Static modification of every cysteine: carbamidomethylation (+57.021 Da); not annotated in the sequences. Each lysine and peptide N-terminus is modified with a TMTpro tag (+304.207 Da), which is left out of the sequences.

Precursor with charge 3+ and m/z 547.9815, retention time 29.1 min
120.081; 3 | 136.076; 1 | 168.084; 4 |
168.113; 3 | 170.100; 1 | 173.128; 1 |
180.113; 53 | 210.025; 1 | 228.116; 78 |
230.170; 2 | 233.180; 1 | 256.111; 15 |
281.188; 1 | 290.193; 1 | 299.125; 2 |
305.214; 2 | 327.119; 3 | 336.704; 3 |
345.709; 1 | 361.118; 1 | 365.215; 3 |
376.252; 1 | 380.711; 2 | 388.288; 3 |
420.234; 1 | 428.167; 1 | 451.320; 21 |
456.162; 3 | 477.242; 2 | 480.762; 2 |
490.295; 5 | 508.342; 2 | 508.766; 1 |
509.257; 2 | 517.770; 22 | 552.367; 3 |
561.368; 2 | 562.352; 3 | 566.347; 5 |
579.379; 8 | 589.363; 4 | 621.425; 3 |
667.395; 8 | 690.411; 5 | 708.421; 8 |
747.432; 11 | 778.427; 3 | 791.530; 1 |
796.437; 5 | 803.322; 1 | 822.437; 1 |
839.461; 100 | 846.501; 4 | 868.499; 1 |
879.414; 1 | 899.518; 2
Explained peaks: 451.320 (y1), 566.347 (y2), 667.395 (y3), 796.437 (y4), 490.295 (b2), 589.363 (b3), 690.411 (b4), 747.432 (b5), 846.501 (b6), 778.427 (y4-H2O), 561.368 (a3), 305.214 (whole tag)
Best match: GQVTGVETDK
Probability correct: 0.99
Runners-up: none
Mods: only the fixed ones
Formula: C58[13C]14H122N14[15N]4O24
Calculated mass: 1640.9230 Da
Explained intensity: 17%
Bond coverage: 8 of 9
Protein's organism: Mus musculus
Neutral mass: 1640.923 Da

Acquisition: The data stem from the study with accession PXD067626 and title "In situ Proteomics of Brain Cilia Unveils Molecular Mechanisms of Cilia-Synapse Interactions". Organism: Mus musculus. Recorded for this sample: extract: streptavidin-enriched biotinylated proteins; fraction: fraction 4. Digested with trypsin. The method of fragmentation was HCD.